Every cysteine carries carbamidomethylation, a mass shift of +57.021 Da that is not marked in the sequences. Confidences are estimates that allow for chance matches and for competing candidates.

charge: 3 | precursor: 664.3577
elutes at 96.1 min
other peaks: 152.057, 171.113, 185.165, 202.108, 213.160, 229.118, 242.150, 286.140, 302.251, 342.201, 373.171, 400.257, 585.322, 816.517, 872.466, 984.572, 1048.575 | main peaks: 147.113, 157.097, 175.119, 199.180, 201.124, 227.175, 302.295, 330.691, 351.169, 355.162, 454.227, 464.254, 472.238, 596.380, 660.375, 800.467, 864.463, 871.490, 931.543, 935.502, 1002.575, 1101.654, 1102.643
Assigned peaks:
y1: 147.113
y3: 351.169
y4: 464.254
y6: 660.375
y6^2+: 330.691
y8: 864.463
y9: 935.502
y10: 1048.575
b2: 157.097
b3: 286.140
b4: 373.171
b5: 472.238
b6: 585.322
y4-CH4SO: 400.257
y6-CH4SO: 596.380
y8-CH4SO: 800.467
b4-H2O: 355.162
b5-H2O: 454.227
int LG: 171.113
int VL-CO: 185.165
int LS: 201.124
int VL: 213.160
int VE: 229.118
int LAG: 242.150
Peptide call: GVESVLSN(+0.98)GVLAGFPVLGM(+15.99)K (90%)
Formula: C89H147N21O28S
Calculated monoisotopic mass: 1990.0445 Da
Matched intensity: 58%
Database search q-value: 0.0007
Source protein: Elongation factor G, mitochondrial (PEFG, D8LFY4)
Protein positions: 622-641
Species: Ectocarpus siliculosus

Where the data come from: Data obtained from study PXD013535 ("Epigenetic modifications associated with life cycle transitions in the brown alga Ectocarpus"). The sample under study is from Ectocarpus siliculosus. Experimental condition: strain: Ec32; material: histones from isolated nuclei; extract: acid-extracted histones, SDS-PAGE gel band, protease digest. Enzymatic digestion was performed using trypsin. Spectra were acquired by HCD fragmentation; the instrument was Q Exactive HF-X.